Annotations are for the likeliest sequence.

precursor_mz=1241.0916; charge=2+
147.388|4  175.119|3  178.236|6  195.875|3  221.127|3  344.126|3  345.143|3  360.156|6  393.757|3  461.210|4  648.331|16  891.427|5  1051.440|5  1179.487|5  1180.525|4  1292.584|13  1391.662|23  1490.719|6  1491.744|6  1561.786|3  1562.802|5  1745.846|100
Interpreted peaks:
| m/z | ion |
|---|---|
| 175.119 | y(1) +R |
| 648.331 | y(6) |
| 891.427 | y(9) +GAD |
| 1051.440 | y(10) +C[Carbamidomethyl] |
| 1179.487 | y(11) +Q |
| 1292.584 | y(12) +L |
| 1391.662 | y(13) +V |
| 1490.719 | y(14) +V |
| 1561.786 | y(15) +A |
| 1745.846 | y(17) +PS |
| 360.156 | b(3) +VME |
| 461.210 | b(4) +T |
| 1562.802 | y(15) 13C |
Best candidate: VMETFQPSAVVLQC[Carbamidomethyl]GADSLTGDR
P(correct): 99%
Modified residues: carbamidomethylation on C14
Elemental formula: C104H169N29O37S2
Calculated mass: 2480.1676 Da
Matched intensity: 84%
Bond coverage: 12 of 22
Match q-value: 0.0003
Measured neutral mass: 2480.169 Da
Residues whose order the peaks leave open: V1-E3, F5-Q6, P7-S8, G15-D17, S18-D22

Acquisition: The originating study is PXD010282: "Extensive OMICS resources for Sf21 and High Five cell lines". The study's record names Spodoptera frugiperda and Trichoplusia ni. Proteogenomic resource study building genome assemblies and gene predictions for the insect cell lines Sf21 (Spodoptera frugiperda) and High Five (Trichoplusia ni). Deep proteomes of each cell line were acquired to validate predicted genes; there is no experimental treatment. Sample details: strain: High Five; material: cells; extract: tryptic peptides, high pH reversed-phase prefractionated; method: MaxQuant Andromeda peak list, HCD FTMS. Proteins were subjected to digestion with trypsin. Charge deconvolution was applied to those fragments whose charge was readable.